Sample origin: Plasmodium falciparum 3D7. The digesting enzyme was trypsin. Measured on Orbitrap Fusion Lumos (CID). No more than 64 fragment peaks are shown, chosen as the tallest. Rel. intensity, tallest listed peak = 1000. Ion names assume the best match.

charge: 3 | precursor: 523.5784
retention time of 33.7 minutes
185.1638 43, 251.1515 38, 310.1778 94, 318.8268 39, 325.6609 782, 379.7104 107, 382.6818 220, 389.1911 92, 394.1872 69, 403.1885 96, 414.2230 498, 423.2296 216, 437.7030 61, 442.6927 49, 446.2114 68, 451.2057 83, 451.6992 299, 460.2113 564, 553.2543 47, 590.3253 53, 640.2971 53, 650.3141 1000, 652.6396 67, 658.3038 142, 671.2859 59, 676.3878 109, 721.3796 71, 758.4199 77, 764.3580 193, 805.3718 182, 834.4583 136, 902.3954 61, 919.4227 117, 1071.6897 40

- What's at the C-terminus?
  Lysine [K].

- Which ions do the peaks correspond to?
  310.1778 (y2), 325.6609 (y5++), 382.6818 (y6++), 394.1872 (b7-H2O++), 403.1885 (b7++), 451.2057 (b8-H2O++), 451.6992 (b8-NH3++), 460.2113 (b8++), 640.2971 (b6-H2O), 650.3141 (y5), 658.3038 (b6), 671.2859 (y11++), 764.3580 (y6), 805.3718 (b7), 902.3954 (b8-NH3), 919.4227 (b8)

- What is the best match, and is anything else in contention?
  VKAQ(+0.98)DDFNPNEYK
Confidence: 90%